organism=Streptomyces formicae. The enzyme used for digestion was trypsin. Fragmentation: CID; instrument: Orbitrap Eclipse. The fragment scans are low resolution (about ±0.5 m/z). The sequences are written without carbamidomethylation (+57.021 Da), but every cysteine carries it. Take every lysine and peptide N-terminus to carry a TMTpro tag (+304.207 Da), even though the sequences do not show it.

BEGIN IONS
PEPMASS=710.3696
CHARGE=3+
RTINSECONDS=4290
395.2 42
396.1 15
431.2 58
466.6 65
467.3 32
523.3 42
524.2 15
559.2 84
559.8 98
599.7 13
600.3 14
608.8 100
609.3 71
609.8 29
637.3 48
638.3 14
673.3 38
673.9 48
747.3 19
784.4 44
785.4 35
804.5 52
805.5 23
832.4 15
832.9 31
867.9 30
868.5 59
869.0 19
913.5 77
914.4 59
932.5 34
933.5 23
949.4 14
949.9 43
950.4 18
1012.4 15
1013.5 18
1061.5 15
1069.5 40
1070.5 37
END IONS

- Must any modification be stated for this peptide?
  None.

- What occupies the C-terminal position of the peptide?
  Arginine, R.

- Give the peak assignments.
  395.2 (y3 +YGR), 523.3 (y5 +GA), 637.3 (y6 +N), 784.4 (y7 +F), 913.5 (y8 +E), 1012.4 (y9 +V), 1069.5 (y10 +G), 804.5 (b5), 932.5 (b7 +GA), 559.8 (b9^2 +QG), 608.8 (b10^2 +V), 673.3 (b11^2 +E), 747.3 (b12^2 +F), 832.9 (b14^2 +NG), 868.5 (b15^2 +A), 949.9 (b16^2 +Y), 599.7 (y11^2 or b10-18^2), 396.1 (y3+i), 524.2 (y5+i), 638.3 (y6+i), 805.5 (b5+i), 933.5 (b7+i)

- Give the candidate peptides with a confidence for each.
  LADTVGAQGVEFNGAYGR
Conf.: confident, 99%
Next best: none in contention

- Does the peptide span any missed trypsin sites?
  There are none.

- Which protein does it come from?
  Peptidase (KY5_7578c, A0A291QM55), residues 207 to 224.

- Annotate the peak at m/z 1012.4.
  The ion observed at m/z 1012.4 is y9. It represents the last 9 residues (VEFNGAYGR), charge 1+.

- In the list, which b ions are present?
  b5, b7, b9, b10, b11, b12, b14, b15 and b16.